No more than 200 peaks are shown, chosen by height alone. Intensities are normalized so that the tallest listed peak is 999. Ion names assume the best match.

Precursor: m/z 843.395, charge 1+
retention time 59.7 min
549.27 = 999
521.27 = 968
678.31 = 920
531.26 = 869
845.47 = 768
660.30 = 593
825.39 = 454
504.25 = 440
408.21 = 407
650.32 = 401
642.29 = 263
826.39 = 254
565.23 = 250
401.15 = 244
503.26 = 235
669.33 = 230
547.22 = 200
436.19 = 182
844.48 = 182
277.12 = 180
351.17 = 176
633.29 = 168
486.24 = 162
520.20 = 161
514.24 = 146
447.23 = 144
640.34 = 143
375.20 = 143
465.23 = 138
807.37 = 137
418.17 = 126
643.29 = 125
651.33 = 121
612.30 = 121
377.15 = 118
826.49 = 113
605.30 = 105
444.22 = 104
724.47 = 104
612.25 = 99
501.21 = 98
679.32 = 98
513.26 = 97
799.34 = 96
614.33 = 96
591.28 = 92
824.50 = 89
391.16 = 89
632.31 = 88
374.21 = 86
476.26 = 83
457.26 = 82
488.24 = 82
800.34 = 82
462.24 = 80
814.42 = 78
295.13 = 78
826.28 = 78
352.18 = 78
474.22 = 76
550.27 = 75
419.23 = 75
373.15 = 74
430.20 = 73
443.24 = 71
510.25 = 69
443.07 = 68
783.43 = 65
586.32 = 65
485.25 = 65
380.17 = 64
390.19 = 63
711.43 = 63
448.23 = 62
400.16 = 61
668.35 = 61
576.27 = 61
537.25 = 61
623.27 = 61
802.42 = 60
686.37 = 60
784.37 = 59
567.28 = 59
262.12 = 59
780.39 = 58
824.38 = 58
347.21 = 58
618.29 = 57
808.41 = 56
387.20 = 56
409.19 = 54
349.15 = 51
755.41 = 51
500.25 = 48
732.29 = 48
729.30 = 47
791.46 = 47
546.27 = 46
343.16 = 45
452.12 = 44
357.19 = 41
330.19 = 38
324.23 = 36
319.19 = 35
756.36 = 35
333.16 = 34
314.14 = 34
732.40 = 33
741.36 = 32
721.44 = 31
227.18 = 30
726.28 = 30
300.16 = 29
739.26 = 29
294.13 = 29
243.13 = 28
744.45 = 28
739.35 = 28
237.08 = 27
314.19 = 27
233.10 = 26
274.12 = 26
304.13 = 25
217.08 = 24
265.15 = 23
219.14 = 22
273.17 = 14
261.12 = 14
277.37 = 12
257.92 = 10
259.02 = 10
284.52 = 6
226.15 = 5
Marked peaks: 295.13 = y2 +EF, 408.21 = y3 +L, 465.23 = y4 +G, 612.30 = y5 +F, 669.33 = y6 +G, 756.36 = y7 +S, 436.19 = b5, 549.27 = b6 +L, 678.31 = b7 +E, 277.12 = y2-H2O, 447.23 = y4-H2O, 418.17 = b5-H2O, 531.26 = b6-H2O, 660.30 = b7-H2O, 521.27 = a6, 650.32 = a7, 825.39 = parent-H2O, 262.12 = GFG internal, 300.16 = GLE internal, 349.15 = SGFG internal, 375.20 = GFGL internal, 448.23 = y4-H2O 13C, 550.27 = b6 13C, 651.33 = a7 13C, 679.32 = b7 13C, 826.39 = parent-H2O 13C
Peptide: SSGFGLEF
Reliability: 99%
Modifications: none; Calculated mass: 842.3810 Da; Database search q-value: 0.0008; From protein: Activating signal cointegrator 1 (TRIP4, Q15650); Position in protein: 406-413; Protein's organism: Homo sapiens; Neutral mass: 842.388 Da; Residues whose order the peaks leave open: none

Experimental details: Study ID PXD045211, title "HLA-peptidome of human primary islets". Sample source (organism): Homo sapiens. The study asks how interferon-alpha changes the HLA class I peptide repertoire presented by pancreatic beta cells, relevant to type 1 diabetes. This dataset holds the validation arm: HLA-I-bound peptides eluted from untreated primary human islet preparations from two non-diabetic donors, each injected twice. Sample conditions: material: pancreatic islets; clinical group: non-diabetic donor; treatment: none (untreated); extract: HLA class I-bound peptides (W6/32 immunoprecipitation). Digestion: none; peptides measured without protease treatment. Instrument for these spectra: timsTOF SCP.